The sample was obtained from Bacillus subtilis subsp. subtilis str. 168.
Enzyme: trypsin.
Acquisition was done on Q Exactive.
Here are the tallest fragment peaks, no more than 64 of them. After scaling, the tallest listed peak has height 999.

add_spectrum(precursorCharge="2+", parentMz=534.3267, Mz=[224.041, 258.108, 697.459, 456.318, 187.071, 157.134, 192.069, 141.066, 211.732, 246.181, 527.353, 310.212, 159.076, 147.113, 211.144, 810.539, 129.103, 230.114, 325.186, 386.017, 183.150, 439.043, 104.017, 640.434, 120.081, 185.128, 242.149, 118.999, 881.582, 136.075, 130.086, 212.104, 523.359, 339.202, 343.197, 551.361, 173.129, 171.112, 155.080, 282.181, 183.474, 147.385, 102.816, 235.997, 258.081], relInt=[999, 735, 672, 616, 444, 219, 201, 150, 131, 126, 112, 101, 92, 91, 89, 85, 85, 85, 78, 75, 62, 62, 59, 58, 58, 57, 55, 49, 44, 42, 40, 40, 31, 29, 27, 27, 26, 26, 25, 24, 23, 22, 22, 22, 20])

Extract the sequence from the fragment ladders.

The precursor appears at m/z 534.3267 with charge 2+; its neutral mass is 1066.639 Da.

y ions in order from the C-terminus, measured from water plus a proton (19.018):
y1 147.113: +128.095 = K
y2 246.181: +99.068 = V
y4 456.318: +210.137 = possibly L/I + P (order not shown)
y5 527.353: +71.035 = A
y6 640.434: +113.081 = L/I
y7 697.459: +57.025 = G
y8 810.539: +113.080 = L/I
y9 881.582: +71.043 = A
Whole peptide (MH+) minus the last y ion: 186.06 = possibly W, or A + D, or E + G (order not shown)

b ions in order from the N-terminus, measured from a proton (1.007):
b? 187.071: +186.064 = possibly W, or A + D, or E + G (order not shown)
b? 258.108: +71.037 = A

The steps fix [186.064 Da]ALGLA[210.137 Da]VK, where a mass stands for residues that they leave open. Read L as L or I.

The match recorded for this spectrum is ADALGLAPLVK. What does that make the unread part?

186.064: AD, 186.064 by calculation
210.137: PL, 210.137 by calculation
Total: 1066.639 Da calculated, 1066.639 Da from the precursor.

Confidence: firm
Assignments: y1-H2O+ 129.10; y1-NH3+ 130.09; y1+ 147.11; internal-AL-CO 157.13; a2+ 159.08; internal-LG 171.11; internal-PL-CO 183.15; internal-AL 185.13; b2+ 187.07; internal-PL 211.14; a3+ 230.11; internal-ALG 242.15; y2+ 246.18; b3+ 258.11; internal-LAP 282.18; internal-PLV 310.21; internal-GLAP 339.20; y4+ 456.32; y5+ 527.35; y6+ 640.43; y7+ 697.46; y8+ 810.54; y9+ 881.58